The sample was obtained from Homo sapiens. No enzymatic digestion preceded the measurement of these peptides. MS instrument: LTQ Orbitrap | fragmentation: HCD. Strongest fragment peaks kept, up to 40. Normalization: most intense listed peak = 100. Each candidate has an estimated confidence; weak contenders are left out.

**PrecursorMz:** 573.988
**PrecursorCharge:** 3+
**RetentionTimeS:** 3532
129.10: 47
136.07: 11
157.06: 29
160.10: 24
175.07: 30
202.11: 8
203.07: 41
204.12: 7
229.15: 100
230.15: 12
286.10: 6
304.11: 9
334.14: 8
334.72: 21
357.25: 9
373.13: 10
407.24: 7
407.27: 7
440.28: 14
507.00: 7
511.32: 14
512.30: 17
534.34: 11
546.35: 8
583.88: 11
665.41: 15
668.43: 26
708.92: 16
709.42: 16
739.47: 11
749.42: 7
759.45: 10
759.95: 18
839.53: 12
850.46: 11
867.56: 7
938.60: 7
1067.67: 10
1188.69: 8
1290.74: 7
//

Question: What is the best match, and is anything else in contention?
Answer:
* SDTSYVSLKAPLTKPL (0.99)

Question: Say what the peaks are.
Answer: 229.15: y2; 357.25: y3; 668.43: y6; 334.72: y6++; 739.47: y7; 867.56: y8; 1067.67: y10; 534.34: y10++; 583.88: y11++; 665.41: y12++; 708.92: y13++; 759.45: y14++; 203.07: b2; 304.11: b3; 440.28: y4-H2O; 286.10: b3-H2O; 373.13: b4-H2O; 175.07: a2; 230.15: int(TK); 136.07: imm(Y); 709.42: y13++ M+1; 759.95: y14++ M+1

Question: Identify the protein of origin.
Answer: C-reactive protein (CRP, P02741), residues 33 to 48.

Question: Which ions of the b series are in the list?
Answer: b2 and b3.

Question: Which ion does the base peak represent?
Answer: mz=229.15; ion=y2; description=the last 2 residues (PL), charge 1+